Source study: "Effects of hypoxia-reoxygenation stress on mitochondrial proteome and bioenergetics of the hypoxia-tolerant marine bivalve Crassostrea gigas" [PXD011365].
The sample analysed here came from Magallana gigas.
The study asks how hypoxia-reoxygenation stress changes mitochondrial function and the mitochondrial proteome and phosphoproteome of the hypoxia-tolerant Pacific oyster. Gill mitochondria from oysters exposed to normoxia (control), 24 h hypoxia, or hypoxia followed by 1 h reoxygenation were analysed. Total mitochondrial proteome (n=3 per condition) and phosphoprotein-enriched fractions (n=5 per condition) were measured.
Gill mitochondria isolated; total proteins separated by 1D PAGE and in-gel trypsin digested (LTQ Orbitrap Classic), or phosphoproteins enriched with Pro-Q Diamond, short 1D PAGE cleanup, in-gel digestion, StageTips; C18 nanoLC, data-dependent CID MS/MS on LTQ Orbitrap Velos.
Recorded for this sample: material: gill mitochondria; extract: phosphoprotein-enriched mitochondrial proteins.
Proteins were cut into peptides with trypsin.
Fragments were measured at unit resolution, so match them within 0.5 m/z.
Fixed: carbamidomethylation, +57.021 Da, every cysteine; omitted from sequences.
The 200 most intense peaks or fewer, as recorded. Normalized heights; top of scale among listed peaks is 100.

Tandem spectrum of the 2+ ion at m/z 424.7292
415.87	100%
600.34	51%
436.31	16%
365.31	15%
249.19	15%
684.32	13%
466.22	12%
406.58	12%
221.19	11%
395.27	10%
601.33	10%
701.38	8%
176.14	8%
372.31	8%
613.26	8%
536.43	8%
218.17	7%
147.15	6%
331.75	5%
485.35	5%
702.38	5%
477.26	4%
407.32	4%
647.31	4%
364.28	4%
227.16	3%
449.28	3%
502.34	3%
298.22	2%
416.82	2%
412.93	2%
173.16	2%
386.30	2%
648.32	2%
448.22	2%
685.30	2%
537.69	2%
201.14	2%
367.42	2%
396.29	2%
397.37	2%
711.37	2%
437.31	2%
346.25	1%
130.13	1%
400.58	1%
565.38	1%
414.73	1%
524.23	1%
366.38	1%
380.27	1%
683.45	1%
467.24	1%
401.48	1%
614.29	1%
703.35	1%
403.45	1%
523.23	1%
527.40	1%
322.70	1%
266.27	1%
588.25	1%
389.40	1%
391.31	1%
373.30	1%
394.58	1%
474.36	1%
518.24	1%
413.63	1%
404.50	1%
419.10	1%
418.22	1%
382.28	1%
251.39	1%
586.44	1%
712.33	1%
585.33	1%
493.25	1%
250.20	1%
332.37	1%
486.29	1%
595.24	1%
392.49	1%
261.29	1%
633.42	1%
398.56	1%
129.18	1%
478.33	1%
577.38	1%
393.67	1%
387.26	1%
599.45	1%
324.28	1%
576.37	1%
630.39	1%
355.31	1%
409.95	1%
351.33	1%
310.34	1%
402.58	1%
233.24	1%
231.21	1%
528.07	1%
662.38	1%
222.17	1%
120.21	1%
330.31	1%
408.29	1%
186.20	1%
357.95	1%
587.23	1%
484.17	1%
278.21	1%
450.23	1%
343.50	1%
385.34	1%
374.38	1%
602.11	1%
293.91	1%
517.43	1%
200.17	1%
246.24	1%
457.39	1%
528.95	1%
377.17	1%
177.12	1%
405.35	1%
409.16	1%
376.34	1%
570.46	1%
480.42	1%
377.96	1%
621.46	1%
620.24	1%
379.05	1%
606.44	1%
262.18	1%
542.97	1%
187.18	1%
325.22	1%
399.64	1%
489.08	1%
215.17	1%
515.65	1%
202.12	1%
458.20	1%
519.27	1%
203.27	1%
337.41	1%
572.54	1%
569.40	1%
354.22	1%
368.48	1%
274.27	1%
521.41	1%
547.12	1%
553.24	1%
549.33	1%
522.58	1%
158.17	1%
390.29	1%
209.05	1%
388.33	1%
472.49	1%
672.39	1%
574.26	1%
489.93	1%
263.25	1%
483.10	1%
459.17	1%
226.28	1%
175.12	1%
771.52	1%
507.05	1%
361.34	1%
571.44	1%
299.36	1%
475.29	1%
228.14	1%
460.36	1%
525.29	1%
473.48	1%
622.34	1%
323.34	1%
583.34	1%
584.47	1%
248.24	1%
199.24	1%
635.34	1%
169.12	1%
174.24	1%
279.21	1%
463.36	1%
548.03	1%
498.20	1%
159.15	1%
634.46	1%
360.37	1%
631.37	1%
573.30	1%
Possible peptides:
1. FTDLPQK - 98%
Modifications: none; Intensity explained: 50%; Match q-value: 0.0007; Observed mass: 847.444 Da; Order taken from the database: P5-Q6
Fragment matches: 415.87 (precursor-H2O^2+), 600.34 (y(5)), 249.19 (b(2)), 684.32 (b(6)-H2O or y(6)-NH3), 221.19 (a(2)), 601.33 (y(5) isotope), 701.38 (y(6)), 372.31 (y(3)), 147.15 (y(1)), 485.35 (y(4)), 702.38 (b(6)), 477.26 (b(4)), 364.28 (b(3)), 449.28 (a(4)), 703.35 (b(6) isotope), 373.30 (y(3) isotope), 486.29 (y(4) isotope), 478.33 (b(4) isotope)